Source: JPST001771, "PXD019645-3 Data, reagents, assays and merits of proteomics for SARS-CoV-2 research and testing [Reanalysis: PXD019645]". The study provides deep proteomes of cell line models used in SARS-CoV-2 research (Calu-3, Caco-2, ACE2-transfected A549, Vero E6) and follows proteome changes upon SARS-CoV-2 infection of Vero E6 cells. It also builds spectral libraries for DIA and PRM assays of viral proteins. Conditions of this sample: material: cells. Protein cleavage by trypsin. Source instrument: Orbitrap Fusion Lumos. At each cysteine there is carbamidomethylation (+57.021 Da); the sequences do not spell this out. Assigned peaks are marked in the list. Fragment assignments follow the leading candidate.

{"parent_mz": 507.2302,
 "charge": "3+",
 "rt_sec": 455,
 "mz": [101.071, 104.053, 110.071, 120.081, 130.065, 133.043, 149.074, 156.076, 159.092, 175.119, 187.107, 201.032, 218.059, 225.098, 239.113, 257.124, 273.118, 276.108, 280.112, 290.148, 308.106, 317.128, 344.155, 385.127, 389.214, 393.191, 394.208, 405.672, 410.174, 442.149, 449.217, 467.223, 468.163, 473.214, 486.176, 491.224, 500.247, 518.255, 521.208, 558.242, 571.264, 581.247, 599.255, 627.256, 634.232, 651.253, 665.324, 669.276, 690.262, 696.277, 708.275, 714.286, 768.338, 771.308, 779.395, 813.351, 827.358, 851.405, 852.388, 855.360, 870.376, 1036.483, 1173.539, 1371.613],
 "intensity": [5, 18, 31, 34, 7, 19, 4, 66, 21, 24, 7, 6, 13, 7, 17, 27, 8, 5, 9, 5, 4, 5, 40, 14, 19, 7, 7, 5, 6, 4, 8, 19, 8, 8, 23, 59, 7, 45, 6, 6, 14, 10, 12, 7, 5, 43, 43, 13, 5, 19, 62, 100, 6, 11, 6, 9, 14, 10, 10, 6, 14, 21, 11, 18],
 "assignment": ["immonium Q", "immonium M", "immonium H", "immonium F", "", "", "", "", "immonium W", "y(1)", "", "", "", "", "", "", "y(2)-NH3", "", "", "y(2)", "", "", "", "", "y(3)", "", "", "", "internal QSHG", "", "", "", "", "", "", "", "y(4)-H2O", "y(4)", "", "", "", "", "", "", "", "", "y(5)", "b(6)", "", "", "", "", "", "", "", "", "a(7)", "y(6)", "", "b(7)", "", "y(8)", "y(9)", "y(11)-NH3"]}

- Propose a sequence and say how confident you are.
  MQSHGQWFEVDR (confidence 99%)

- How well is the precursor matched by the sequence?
  That is an error of +0.9 ppm, since the calculated m/z is 507.2297.

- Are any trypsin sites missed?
  The peptide contains none.